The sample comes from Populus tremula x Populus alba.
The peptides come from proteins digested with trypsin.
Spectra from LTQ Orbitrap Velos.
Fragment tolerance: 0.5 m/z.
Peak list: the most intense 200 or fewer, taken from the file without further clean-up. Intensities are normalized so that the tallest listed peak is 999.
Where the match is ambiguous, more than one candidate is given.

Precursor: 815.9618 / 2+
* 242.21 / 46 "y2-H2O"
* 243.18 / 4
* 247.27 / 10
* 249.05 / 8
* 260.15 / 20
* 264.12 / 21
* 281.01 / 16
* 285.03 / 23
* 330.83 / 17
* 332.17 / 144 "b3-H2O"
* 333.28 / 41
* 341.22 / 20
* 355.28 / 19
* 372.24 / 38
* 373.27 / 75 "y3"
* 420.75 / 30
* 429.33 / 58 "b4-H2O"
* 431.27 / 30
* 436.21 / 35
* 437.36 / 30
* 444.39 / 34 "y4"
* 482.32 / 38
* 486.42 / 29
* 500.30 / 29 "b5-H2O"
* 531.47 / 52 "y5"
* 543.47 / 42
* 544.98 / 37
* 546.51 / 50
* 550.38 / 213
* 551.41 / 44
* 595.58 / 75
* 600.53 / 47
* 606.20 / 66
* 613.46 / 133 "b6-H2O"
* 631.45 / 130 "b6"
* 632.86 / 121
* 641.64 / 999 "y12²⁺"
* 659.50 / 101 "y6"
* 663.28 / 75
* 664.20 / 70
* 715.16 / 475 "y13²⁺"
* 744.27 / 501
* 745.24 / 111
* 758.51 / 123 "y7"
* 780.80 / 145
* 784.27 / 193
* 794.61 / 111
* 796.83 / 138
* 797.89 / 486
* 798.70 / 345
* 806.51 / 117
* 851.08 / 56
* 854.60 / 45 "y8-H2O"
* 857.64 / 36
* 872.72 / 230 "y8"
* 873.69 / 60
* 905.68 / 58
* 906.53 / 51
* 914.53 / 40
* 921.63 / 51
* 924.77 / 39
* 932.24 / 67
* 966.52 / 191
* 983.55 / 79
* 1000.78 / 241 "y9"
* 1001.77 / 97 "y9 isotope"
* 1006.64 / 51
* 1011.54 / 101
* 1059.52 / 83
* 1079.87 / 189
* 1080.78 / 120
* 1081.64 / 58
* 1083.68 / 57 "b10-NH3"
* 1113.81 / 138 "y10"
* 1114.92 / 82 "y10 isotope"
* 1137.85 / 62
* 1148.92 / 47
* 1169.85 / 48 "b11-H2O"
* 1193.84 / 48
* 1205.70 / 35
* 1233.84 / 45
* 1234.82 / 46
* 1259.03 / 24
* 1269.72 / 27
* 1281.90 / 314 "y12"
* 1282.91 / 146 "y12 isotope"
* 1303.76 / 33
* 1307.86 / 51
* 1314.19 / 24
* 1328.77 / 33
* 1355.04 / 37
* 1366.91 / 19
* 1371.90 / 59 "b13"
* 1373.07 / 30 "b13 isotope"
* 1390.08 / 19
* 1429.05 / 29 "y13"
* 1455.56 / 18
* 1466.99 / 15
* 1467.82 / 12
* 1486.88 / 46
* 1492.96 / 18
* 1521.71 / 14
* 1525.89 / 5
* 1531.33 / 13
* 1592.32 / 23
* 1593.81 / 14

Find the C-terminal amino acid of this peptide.
Lysine [K].

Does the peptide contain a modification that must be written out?
No, nothing to report.

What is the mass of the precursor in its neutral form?
Applying (m/z − 1.00728) × 2 yields 1629.909 Da.

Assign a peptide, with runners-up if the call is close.
#1 TTFPALQNVQSALIK, 0.99